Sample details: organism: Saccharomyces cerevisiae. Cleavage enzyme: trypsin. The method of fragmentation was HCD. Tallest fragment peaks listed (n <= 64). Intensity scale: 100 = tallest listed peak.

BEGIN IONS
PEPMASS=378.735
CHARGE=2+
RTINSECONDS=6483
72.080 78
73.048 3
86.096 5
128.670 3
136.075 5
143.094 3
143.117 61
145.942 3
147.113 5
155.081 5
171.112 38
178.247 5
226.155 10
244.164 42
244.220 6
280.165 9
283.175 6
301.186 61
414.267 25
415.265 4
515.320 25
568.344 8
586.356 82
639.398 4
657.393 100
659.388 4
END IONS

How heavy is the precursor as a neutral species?
It comes to 755.455 Da, via (m/z − 1.00728) × 2.

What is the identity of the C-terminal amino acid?
Lysine, K.

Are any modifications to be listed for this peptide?
None to report.

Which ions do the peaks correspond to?
mz,ion
147.113,y1 +K
244.164,y2 +P
301.186,y3 +G
414.267,y4 +L
515.320,y5 +T
586.356,y6 +A
657.393,y7 +A
171.112,b2 +VA
226.155,y2-H2O
283.175,y3-H2O
568.344,y6-H2O
143.117,a2
155.081,int GP
72.080,imm. V
86.096,imm. L/I

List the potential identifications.
#1 VAATLGPK, probability 99%

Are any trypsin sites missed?
Zero.